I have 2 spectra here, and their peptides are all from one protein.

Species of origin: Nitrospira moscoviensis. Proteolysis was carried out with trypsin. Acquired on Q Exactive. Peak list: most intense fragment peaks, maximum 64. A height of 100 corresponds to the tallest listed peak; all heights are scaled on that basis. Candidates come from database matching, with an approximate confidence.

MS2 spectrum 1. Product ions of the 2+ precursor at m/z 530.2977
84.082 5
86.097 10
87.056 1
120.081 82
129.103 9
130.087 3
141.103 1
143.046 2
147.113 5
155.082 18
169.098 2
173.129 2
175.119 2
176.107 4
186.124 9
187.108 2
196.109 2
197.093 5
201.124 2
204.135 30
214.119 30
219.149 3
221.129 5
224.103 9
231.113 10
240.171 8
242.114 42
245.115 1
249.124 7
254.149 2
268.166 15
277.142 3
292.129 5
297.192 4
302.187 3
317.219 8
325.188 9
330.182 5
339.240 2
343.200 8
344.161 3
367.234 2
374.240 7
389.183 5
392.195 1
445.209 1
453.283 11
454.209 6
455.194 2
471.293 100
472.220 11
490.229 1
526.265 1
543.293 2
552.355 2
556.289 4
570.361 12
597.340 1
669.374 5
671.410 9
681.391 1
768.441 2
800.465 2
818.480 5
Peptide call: (+27.99)-NVFTVPGIGK
Reliability: probable
Fragment assignments: 84.082 [K-NH3 immonium]; 86.097 [L/I immonium]; 87.056 [N immonium]; 120.081 [F immonium]; 129.103 [y1-H2O]; 130.087 [y1-NH3]; 143.046 [b1]; 147.113 [y1]; 155.082 [int. PG]; 173.129 [int. TV-CO]; 186.124 [y2-H2O]; 187.108 [y2-NH3]; 201.124 [int. TV]; 204.135 [y2]; 214.119 [a2]; 221.129 [int. FT-CO]; 224.103 [b2-H2O]; 231.113 [int. FT-H2O]; 242.114 [b2]; 249.124 [int. FT]; 254.149 [int. VPG]; 268.166 [int. PGI]; 317.219 [y3]; 325.188 [int. PGIG]; 367.234 [int. VPGI]; 374.240 [y4]; 389.183 [b3]; 471.293 [y5]; 472.220 [b4-H2O]; 490.229 [b4]; 570.361 [y6]; 671.410 [y7]; 800.465 [y8-H2O]; 818.480 [y8]

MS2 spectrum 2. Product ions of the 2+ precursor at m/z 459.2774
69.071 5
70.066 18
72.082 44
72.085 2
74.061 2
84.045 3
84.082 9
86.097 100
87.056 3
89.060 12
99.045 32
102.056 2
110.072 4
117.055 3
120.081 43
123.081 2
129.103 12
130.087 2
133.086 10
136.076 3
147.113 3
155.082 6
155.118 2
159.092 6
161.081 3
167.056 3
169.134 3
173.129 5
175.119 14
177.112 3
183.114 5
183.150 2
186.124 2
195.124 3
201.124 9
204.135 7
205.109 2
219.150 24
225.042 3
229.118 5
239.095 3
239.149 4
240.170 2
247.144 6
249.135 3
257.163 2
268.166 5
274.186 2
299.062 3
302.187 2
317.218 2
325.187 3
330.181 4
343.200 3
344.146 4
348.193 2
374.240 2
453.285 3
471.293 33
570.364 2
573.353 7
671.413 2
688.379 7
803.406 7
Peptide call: VFTVPGIGK
Reliability: confident
Fragment assignments: 70.066 [P immonium]; 72.082 [V immonium]; 74.061 [T immonium]; 84.082 [K-NH3 immonium]; 86.097 [L/I immonium]; 120.081 [F immonium]; 129.103 [y1-H2O]; 130.087 [y1-NH3]; 147.113 [y1]; 155.082 [int. PG]; 173.129 [int. TV-CO]; 183.114 [int. TV-H2O]; 186.124 [y2-H2O]; 201.124 [int. TV]; 204.135 [y2]; 219.150 [a2]; 247.144 [b2]; 268.166 [int. PGI]; 317.218 [y3]; 325.187 [int. PGIG]; 330.181 [b3-H2O]; 348.193 [b3]; 374.240 [y4]; 471.293 [y5]; 570.364 [y6]; 671.413 [y7]

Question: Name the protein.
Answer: Viral histone-like protein (hupB, A0A0K2GIF8).

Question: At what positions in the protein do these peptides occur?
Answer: NVFTVPGIGK (42-51), VFTVPGIGK (43-51).

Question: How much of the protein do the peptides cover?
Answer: 10 out of 96 residues (10%).